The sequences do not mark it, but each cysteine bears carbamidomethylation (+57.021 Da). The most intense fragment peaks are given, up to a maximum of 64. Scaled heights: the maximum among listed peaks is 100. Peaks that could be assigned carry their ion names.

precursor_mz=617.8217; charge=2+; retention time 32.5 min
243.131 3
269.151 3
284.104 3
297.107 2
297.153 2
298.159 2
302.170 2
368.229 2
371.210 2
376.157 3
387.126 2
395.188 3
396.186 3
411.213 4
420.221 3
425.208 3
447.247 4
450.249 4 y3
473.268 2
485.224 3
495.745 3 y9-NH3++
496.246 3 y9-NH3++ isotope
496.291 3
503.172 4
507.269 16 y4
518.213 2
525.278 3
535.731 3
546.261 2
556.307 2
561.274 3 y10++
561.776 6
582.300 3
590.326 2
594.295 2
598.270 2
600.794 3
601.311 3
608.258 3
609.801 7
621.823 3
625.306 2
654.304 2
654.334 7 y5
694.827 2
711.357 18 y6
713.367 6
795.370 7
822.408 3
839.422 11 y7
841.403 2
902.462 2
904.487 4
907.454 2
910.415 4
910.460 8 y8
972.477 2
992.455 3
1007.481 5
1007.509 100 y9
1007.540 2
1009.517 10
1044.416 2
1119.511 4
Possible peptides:
* LNPAQGFGFQR 0.99
Modifications: none
Formula: C56H83N17O15
Calculated monoisotopic mass: 1233.6255 Da
Mass error: +2.7 ppm
Explained intensity: 51%
Backbone bonds with an ion: 8 of 10
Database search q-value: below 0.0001
Protein's organism: Brucella abortus
Measured neutral mass: 1233.629 Da
Residues whose order the peaks leave open: F9-R11

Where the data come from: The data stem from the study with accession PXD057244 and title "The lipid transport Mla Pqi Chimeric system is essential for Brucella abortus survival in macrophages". The biological source of the sample is Brucella abortus. Conditions of this sample: material: cell lysate; extract: Strep-tag affinity pull-down of MpcA (MagStrep XT beads). The proteins had been digested by trypsin. Recorded on timsTOF Pro.